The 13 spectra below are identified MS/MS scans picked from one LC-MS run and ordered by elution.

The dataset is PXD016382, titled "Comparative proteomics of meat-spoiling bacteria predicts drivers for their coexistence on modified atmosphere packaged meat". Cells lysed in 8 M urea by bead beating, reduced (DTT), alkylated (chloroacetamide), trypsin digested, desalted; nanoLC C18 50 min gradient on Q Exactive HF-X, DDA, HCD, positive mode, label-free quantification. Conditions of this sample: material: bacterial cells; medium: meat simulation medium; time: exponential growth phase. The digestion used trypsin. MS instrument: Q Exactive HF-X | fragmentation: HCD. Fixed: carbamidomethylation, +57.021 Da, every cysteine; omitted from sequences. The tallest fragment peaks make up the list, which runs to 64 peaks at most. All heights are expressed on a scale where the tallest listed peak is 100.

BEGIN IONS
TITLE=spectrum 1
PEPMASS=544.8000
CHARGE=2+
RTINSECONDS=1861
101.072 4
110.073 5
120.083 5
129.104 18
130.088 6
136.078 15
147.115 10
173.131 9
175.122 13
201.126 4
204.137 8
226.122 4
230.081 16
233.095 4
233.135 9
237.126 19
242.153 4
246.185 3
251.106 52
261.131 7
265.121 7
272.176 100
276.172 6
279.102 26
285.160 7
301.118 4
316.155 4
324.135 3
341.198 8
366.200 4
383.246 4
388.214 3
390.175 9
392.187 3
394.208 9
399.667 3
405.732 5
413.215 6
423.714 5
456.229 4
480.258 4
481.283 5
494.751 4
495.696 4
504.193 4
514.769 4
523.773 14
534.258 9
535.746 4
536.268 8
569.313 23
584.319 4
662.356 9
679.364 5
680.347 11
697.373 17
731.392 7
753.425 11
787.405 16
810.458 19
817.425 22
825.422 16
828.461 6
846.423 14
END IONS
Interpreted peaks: 175.122 [y(1) +R], 272.176 [y(2) +P], 261.131 [b(2) +M(ox)I], 390.175 [b(3) +E], 817.425 [b(7)], 569.313 [y(5)-NH3], 285.160 [y(5)-NH3++], 810.458 [y(7)-H2O], 405.732 [y(7)-H2O++], 753.425 [b(7)-CH4SO], 233.135 [a(2)]
Peptide matches:
1. M(ox)IEIAKDPR [very high]

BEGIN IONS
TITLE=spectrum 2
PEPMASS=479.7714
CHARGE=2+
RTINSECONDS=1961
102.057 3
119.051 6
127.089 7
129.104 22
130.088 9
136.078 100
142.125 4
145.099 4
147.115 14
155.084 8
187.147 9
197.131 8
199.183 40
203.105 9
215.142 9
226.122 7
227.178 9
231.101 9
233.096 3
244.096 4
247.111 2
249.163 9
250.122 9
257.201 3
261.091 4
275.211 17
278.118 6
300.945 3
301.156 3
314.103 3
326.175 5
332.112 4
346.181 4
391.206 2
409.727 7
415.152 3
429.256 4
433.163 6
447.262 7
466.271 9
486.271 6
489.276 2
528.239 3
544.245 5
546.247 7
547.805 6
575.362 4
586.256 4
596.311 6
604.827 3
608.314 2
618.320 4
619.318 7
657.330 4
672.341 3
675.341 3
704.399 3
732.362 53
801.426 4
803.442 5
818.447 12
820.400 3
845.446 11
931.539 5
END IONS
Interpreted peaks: 147.115 [y(1) +K], 489.276 [y(4) +ENV], 618.320 [y(5) +E], 675.341 [y(6) +G], 732.362 [y(7) +G], 845.446 [y(8) +L], 227.178 [b(2) +LL], 129.104 [y(1)-H2O], 130.088 [y(1)-NH3], 657.330 [y(6)-H2O], 199.183 [a(2)], 244.096 [internal-GGE], 102.057 [imm(E)]
Peptide matches:
1. LLGGEENVK [very high]
Likely also present: ITESDYNYINEKGDKK (4+, m/z 479.99): 215.142 [b(2)], 275.211 [y(2)], 447.262 [y(4)], 546.247 [b(5)], 575.362 [y(5)], 704.399 [y(6)], 818.447 [y(7)], 931.539 [y(8)]

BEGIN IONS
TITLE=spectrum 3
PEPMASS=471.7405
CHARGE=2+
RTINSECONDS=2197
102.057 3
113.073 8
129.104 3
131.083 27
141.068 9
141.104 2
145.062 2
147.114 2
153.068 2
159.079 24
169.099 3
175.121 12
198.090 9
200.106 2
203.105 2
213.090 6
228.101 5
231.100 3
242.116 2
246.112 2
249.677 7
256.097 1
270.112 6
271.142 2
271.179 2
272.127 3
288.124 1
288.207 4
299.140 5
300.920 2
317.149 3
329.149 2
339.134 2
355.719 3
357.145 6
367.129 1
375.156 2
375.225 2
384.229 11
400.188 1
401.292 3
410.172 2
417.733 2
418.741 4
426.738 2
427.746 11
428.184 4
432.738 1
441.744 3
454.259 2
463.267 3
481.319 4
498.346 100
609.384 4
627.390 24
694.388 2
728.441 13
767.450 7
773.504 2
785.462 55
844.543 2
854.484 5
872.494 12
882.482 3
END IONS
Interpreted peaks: 147.114 [y(1) +K], 694.388 [y(6)], 129.104 [y(1)-H2O]
Peptide matches:
1. TM(ox)LTEGFK [high]

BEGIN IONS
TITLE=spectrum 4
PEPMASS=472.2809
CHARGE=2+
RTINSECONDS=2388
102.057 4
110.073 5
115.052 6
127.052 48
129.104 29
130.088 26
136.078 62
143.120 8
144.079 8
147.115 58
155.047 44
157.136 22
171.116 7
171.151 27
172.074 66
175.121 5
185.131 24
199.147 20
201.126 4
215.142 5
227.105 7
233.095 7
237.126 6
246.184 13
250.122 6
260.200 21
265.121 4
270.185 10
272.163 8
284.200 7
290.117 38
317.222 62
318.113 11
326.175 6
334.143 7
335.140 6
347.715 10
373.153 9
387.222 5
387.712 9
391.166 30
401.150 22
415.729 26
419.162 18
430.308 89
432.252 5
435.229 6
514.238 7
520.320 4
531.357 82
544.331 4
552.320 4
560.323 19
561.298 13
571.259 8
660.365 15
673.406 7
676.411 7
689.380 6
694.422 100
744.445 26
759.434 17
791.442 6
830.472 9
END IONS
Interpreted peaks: 147.115 [y(1) +K], 260.200 [y(2) +I], 432.252 [y(4) +GD], 561.298 [y(5) +E], 660.365 [y(6) +V], 759.434 [y(7) +V], 830.472 [y(8) +A], 185.131 [b(2) +LA], 284.200 [b(3) +V], 129.104 [y(1)-H2O], 130.088 [y(1)-NH3], 157.136 [a(2)], 102.057 [imm(E)]
Peptide matches:
1. LAVVEGDIK [high]
Likely also present: VVAIGISQR (2+, m/z 471.80): 175.121 [y(1)], 199.147 [b(2)], 270.185 [b(3)], 560.323 [y(5)], 673.406 [y(6)], 744.445 [y(7)]

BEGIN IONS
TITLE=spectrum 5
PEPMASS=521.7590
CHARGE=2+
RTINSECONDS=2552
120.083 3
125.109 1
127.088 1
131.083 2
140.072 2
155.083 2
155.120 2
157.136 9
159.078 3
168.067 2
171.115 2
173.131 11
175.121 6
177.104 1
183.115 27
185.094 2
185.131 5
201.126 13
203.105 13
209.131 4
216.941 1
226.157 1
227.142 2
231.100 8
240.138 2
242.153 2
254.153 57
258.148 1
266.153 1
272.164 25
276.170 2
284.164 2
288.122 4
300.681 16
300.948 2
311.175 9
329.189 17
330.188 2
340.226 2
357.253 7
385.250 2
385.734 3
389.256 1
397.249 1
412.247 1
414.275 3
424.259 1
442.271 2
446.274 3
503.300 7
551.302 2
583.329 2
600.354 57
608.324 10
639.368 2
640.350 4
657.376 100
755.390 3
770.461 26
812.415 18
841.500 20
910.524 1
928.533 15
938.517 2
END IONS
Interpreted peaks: 175.121 [y(1) +R], 551.302 [y(5)], 608.324 [y(6) +G], 755.390 [y(7) +F], 812.415 [y(8) +G], 231.100 [b(2) +TE], 288.122 [b(3) +G], 203.105 [a(2)], 120.083 [imm(F)]
Peptide matches:
1. TEGFGGFTAR [high]

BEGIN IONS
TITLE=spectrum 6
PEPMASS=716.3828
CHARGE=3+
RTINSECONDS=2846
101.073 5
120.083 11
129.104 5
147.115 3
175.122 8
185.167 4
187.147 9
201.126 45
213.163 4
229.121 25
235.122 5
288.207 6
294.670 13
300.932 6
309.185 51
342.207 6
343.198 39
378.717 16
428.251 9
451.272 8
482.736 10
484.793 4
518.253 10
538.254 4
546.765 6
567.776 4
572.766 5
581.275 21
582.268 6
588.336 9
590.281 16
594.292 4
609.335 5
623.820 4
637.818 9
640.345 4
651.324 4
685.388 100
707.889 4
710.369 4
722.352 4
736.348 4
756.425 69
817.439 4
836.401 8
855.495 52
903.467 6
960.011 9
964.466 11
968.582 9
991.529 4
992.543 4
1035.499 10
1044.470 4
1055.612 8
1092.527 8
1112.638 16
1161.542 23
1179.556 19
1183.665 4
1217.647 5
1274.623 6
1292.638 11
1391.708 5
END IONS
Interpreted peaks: 175.122 [y(1) +R], 288.207 [y(2) +L], 451.272 [y(3) +Y], 588.336 [y(4) +H], 294.670 [y(4)++], 685.388 [y(5) +P], 343.198 [y(5)++], 756.425 [y(6) +A], 378.717 [y(6)++], 855.495 [y(7) +V], 428.251 [y(7)++], 968.582 [y(8) +L], 484.793 [y(8)++], 1055.612 [y(9) +S], 1112.638 [y(10) +G], 1183.665 [y(11) +A], 817.439 [y(15)++], 903.467 [y(17)++ +GD], 960.011 [y(18)++ +L], 640.345 [y(18)+++], 229.121 [b(2) +DI], 342.207 [b(3) +L], 651.324 [b(6) +GDH], 722.352 [b(7) +A], 836.401 [b(8) +N], 964.466 [b(9) +Q], 482.736 [b(9)++], 1035.499 [b(10) +A], 518.253 [b(10)++], 1092.527 [b(11) +G], 546.765 [b(11)++], 1179.556 [b(12) +S], 590.281 [b(12)++], 1292.638 [b(13) +L], 1391.708 [b(14) +V], 538.254 [b(11)-NH3++], 1161.542 [b(12)-H2O], 581.275 [b(12)-H2O++], 1274.623 [b(13)-H2O], 637.818 [b(13)-H2O++], 201.126 [a(2)], 185.167 [internal-LV-CO], 213.163 [internal-LV], 235.122 [internal-PH], 101.073 [imm(Q)]
Peptide matches:
1. DILGDHANQAGSLVAPHYLR [very high]

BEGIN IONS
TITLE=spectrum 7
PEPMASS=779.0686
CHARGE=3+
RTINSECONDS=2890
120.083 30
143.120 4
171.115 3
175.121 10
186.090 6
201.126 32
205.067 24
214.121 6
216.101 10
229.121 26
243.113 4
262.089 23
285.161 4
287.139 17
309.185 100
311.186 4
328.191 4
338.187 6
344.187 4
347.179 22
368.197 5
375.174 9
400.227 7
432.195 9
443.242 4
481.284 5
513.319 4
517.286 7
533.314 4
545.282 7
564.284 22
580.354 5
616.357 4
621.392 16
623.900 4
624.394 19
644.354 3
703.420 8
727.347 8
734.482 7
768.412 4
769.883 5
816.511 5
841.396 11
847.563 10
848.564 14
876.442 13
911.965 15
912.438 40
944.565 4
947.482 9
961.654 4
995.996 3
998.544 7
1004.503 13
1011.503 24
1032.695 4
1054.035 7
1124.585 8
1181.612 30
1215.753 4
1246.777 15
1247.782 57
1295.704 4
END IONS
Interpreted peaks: 175.121 [y(1) +R], 533.314 [y(4) +ETK], 703.420 [y(6) +GI], 816.511 [y(7) +I], 944.565 [y(8) +Q], 876.442 [y(15)++], 911.965 [y(16)++ +A], 947.482 [y(17)++ +A], 1004.503 [y(18)++ +N], 1054.035 [y(19)++ +V], 229.121 [b(2) +DI], 328.191 [b(3) +V], 995.996 [y(18)-NH3++], 201.126 [a(2)]
Peptide matches:
1. DIVNAASEEANNYQIGIETKR [high]
Likely also present: M(ox)GGIGLVANYPEYR (2+, m/z 778.39): 205.067 [b(2)], 262.089 [b(3)], 338.187 [y(2)], 375.174 [b(4)], 432.195 [b(5)], 545.282 [b(6)], 564.284 [y(4)], 644.354 [b(7)], 727.347 [y(5)], 841.396 [y(6)], 912.438 [y(7)], 1011.503 [y(8)], 1124.585 [y(9)], 1181.612 [y(10)]

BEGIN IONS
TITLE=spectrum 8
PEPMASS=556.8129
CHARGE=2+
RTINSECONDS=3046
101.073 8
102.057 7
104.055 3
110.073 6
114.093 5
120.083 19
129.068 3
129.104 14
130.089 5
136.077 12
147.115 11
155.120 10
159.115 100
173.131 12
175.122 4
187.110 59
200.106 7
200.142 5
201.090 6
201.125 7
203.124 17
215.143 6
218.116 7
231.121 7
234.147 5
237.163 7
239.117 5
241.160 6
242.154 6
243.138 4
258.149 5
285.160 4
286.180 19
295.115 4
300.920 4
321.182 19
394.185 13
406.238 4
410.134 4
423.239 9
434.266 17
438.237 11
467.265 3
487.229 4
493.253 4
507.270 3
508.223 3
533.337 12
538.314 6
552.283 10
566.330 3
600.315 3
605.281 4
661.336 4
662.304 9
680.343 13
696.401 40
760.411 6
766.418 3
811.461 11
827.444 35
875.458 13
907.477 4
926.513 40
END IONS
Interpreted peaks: 147.115 [y(1) +K], 234.147 [y(2) +S], 321.182 [y(3) +S], 434.266 [y(4) +L], 533.337 [y(5) +V], 696.401 [y(6) +Y], 827.444 [y(7) +M], 926.513 [y(8) +V], 187.110 [b(2) +SV], 286.180 [b(3) +V], 129.104 [y(1)-H2O], 130.089 [y(1)-NH3], 159.115 [a(2)], 173.131 [internal-LS-CO], 201.125 [internal-LS], 203.124 [internal-VM-CO], 231.121 [internal-VM], 295.115 [internal-MY], 394.185 [internal-VMY], 493.253 [internal-VVMY], 507.270 [internal-MYVL], 104.055 [imm(M)], 136.077 [imm(Y)]
Peptide matches:
1. SVVMYVLSSK [very high]
Likely also present: DREFIVFVGPSGCGK (3+, m/z 556.62): 508.223 [y(5)], 605.281 [y(6)], 661.336 [b(5)], 662.304 [y(7)], 760.411 [b(6)], 907.477 [b(7)]

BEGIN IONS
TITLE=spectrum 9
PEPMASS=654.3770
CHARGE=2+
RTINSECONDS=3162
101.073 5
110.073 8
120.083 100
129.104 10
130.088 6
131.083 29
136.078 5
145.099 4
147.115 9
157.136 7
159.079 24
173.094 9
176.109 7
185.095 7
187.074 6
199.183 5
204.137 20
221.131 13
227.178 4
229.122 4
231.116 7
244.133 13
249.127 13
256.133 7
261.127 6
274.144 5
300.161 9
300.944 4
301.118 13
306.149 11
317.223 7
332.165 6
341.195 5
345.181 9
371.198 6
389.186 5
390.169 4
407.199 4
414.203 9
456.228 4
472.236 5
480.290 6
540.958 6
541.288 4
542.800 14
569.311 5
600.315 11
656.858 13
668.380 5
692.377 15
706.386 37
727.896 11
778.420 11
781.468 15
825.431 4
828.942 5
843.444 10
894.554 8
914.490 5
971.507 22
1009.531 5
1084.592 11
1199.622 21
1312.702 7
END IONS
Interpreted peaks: 147.115 [y(1) +K], 204.137 [y(2) +G], 341.195 [y(3) +H], 456.228 [y(4) +D], 569.311 [y(5) +L], 668.380 [y(6) +V], 781.468 [y(7) +L], 894.554 [y(8) +I], 187.074 [b(2) +DA], 301.118 [b(3) +N], 414.203 [b(4) +L], 129.104 [y(1)-H2O], 130.088 [y(1)-NH3], 159.079 [a(2)], 110.073 [imm(H)]
Peptide matches:
1. DANLILVLDHGK [very high]
Likely also present: SAFTTAAIDLGAHPEYLGK (3+, m/z 654.68): 306.149 [b(3)], 317.223 [y(3)], 407.199 [b(4)], 480.290 [y(4)], 706.386 [y(6)], 843.444 [y(7)], 914.490 [y(8)], 971.507 [y(9)], 1084.592 [y(10)], 1199.622 [y(11)], 1312.702 [y(12)]

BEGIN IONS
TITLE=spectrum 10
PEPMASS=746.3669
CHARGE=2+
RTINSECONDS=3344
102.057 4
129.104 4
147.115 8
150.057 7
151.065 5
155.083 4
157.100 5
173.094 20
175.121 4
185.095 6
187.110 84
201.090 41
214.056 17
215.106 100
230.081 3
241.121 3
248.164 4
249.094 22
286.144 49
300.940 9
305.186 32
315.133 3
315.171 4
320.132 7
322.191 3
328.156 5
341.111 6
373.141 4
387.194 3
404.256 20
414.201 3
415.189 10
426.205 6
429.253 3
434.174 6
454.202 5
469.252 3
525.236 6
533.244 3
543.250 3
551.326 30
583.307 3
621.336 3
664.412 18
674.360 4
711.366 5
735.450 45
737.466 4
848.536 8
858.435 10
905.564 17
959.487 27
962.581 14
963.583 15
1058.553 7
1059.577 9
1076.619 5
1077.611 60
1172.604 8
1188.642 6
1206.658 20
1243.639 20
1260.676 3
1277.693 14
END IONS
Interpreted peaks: 175.121 [y(1) +R], 322.191 [y(2) +F], 583.307 [y(4) +NF], 711.366 [y(5) +Q], 858.435 [y(6) +F], 959.487 [y(7) +T], 1058.553 [y(8) +V], 1172.604 [y(9) +N], 1243.639 [y(10) +A], 249.094 [b(2) +TM(ox)], 320.132 [b(3) +A], 434.174 [b(4) +N], 533.244 [b(5) +V], 185.095 [b(2)-CH4SO]
Peptide matches:
1. TM(ox)ANVTFQNFFR [high]

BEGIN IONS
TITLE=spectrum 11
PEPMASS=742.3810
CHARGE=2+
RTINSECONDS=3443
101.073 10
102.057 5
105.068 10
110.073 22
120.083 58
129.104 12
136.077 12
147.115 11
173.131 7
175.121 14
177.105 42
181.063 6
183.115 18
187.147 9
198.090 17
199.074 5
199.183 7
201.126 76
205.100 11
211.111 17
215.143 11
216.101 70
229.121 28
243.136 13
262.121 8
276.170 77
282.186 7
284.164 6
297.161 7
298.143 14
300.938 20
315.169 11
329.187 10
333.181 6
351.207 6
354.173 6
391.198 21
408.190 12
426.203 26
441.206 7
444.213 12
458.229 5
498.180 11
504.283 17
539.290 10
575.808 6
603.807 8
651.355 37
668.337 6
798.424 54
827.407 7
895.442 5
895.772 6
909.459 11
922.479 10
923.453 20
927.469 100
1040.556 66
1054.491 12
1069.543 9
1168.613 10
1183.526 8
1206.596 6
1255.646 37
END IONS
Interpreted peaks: 175.121 [y(1) +R], 276.170 [y(2) +T], 391.198 [y(3) +D], 504.283 [y(4) +I], 651.355 [y(5) +F], 798.424 [y(6) +F], 927.469 [y(7) +E], 1040.556 [y(8) +I], 1168.613 [y(9) +Q], 1255.646 [y(10) +S], 229.121 [b(2) +EV], 444.213 [b(4) +SQ], 909.459 [y(7)-H2O], 575.808 [y(9)-H2O++], 211.111 [b(2)-H2O], 298.143 [b(3)-H2O], 426.203 [b(4)-H2O], 539.290 [b(5)-H2O], 668.337 [b(6)-H2O], 102.057 [a(1)], 201.126 [a(2)], 198.090 [internal-SQ-H2O], 215.143 [internal-IE-CO], 216.101 [internal-SQ], 243.136 [internal-IE], 297.161 [internal-VSQ-H2O], 315.169 [internal-VSQ], 329.187 [internal-SQI], 458.229 [internal-SQIE], 101.073 [imm(Q)], 120.083 [imm(F)]
Peptide matches:
1. EVSQIEFFIDTR [high]

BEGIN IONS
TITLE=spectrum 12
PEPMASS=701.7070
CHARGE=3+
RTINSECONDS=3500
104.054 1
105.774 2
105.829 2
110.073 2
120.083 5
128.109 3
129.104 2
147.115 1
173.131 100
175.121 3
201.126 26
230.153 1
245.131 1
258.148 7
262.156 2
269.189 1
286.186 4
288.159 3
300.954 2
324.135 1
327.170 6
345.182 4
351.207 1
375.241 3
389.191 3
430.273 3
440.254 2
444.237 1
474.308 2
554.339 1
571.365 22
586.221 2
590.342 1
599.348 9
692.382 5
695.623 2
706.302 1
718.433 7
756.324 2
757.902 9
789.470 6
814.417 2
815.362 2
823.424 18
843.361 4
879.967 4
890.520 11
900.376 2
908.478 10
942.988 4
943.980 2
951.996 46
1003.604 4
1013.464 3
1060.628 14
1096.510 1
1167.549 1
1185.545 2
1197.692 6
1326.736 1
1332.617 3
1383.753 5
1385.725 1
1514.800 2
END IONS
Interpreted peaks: 175.121 [y(1) +R], 262.156 [y(2) +S], 375.241 [y(3) +L], 474.308 [y(4) +V], 571.365 [y(5) +P], 286.186 [y(5)++], 718.433 [y(6) +F], 789.470 [y(7) +A], 890.520 [y(8) +T], 1003.604 [y(9) +L], 1060.628 [y(10) +G], 1197.692 [y(11) +H], 599.348 [y(11)++], 1326.736 [y(12) +E], 1383.753 [y(13) +G], 692.382 [y(13)++], 1514.800 [y(14) +M], 757.902 [y(14)++], 823.424 [y(15)++ +M], 879.967 [y(16)++ +I], 908.478 [y(17)++ +G], 951.996 [y(18)++ +S], 201.126 [b(2) +SI], 288.159 [b(3) +S], 345.182 [b(4) +G], 245.131 [y(2)-NH3], 554.339 [y(5)-NH3], 351.207 [y(6)-NH3++], 590.342 [y(11)-H2O++], 814.417 [y(15)-H2O++], 942.988 [y(18)-H2O++], 327.170 [b(4)-H2O], 440.254 [b(5)-H2O], 173.131 [a(2)], 258.148 [internal-ISG], 324.135 [internal-GEH], 389.191 [internal-SGIM], 104.054 [imm(M)], 110.073 [imm(H)], 120.083 [imm(F)]
Peptide matches:
1. SISGIMMGEHGLTAFPVLSR [very high]

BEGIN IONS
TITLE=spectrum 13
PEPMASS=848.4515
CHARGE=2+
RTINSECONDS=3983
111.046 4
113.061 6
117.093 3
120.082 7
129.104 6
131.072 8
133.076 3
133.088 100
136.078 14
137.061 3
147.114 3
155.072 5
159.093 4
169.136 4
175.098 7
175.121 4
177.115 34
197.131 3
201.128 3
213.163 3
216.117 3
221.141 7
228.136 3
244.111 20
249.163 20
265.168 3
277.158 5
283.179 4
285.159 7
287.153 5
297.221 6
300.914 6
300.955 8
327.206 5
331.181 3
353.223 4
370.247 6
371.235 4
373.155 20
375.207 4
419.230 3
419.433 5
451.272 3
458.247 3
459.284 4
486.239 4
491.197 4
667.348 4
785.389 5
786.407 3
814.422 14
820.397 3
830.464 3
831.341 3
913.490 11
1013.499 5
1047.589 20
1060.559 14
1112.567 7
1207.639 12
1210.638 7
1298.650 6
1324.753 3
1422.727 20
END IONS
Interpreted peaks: 147.114 [y(1) +K], 785.389 [y(7)], 1013.499 [y(9) +DI], 1112.567 [y(10) +V], 1298.650 [y(11) +W], 228.136 [b(3) +GGI], 285.159 [b(4) +G], 129.104 [y(1)-H2O], 277.158 [y(2)-NH3], 120.082 [imm(F)], 159.093 [imm(W)]
Peptide matches:
1. GGIGLWVDIGTEGFFK [high]